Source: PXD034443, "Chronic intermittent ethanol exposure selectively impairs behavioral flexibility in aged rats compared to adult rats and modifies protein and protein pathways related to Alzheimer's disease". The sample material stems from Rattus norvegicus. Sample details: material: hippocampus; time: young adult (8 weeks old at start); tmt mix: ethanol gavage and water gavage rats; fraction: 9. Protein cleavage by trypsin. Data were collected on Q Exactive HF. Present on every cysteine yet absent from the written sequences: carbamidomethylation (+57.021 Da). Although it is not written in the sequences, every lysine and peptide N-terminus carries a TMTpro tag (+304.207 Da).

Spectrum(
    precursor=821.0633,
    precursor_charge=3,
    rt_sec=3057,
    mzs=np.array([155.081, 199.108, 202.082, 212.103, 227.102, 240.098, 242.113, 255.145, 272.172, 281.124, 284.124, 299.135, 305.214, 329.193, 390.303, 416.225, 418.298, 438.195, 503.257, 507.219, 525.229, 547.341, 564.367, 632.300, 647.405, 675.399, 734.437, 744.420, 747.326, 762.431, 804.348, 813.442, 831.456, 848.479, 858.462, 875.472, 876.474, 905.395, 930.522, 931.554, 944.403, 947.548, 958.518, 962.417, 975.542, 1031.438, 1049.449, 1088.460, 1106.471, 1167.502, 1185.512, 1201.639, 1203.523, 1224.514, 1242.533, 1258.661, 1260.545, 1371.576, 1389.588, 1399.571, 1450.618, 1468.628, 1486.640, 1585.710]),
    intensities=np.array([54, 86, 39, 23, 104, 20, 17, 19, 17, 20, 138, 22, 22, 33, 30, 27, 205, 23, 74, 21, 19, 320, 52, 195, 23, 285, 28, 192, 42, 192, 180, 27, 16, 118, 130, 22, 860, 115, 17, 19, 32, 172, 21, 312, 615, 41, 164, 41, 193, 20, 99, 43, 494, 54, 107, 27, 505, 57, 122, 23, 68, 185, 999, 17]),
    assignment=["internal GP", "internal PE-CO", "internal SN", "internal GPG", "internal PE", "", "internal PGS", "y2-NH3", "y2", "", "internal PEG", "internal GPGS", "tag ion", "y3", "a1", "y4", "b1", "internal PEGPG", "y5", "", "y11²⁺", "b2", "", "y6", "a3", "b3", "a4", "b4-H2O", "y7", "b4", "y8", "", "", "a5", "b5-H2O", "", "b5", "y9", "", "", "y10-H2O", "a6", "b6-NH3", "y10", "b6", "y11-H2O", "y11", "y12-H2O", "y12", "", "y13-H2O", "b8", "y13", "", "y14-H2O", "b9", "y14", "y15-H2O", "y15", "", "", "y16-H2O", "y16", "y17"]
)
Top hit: LEQSNVPEGPGSGTGDESSGPR (prob. 99%)
Mods: only the fixed ones; Chemical formula: C94[13C]7H162N28[15N]2O41; Error: -0.3 ppm; Share of listed intensity explained: 95%; Bonds covered: 20 of 21; Protein match: Spectrin beta chain, non-erythrocytic 2 (Sptbn2, Q9QWN8); Stretches of unproven order: P21-R22